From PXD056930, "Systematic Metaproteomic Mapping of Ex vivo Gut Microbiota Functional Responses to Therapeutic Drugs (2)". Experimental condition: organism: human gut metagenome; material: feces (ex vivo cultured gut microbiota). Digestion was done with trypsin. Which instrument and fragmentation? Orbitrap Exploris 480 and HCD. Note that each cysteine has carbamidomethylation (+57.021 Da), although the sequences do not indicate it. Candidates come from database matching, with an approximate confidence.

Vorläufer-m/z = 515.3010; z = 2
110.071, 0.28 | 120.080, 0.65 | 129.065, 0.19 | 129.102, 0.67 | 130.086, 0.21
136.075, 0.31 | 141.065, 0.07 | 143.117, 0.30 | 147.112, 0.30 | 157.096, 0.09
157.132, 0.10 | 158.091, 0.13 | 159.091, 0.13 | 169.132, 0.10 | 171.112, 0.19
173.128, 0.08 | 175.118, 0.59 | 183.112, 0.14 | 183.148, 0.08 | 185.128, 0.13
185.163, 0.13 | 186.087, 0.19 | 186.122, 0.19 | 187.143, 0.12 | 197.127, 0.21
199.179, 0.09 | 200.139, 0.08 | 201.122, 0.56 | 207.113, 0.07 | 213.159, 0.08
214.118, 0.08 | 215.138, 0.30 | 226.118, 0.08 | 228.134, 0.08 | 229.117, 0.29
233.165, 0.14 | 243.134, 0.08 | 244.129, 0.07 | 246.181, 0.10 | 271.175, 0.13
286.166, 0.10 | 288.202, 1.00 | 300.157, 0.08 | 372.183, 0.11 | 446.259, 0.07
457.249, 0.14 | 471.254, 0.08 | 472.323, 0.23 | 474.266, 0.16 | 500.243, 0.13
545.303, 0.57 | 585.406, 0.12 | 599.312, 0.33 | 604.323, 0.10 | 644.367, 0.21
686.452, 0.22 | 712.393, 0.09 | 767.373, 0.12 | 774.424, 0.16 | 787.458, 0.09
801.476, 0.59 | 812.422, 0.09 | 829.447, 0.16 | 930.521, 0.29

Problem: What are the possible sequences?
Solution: VEDTIAILR - very strong, 99%

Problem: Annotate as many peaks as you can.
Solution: y1-NH3 at 158.091, y1 at 175.118, a2 at 201.122, b2 at 229.117, y2-NH3 at 271.175, y2 at 288.202, y8-NH3^2+ at 457.249, y4 at 472.323, y5 at 585.406, y6 at 686.452, y7 at 801.476, y8 at 930.521

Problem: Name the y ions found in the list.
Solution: y1, y2, y4, y5, y6, y7 and y8.

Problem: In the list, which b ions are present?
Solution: b2.

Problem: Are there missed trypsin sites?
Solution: Zero missed sites.

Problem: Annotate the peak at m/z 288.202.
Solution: The peak at m/z 288.202 comes from y2, that is, the last 2 residues (LR), charge 1+.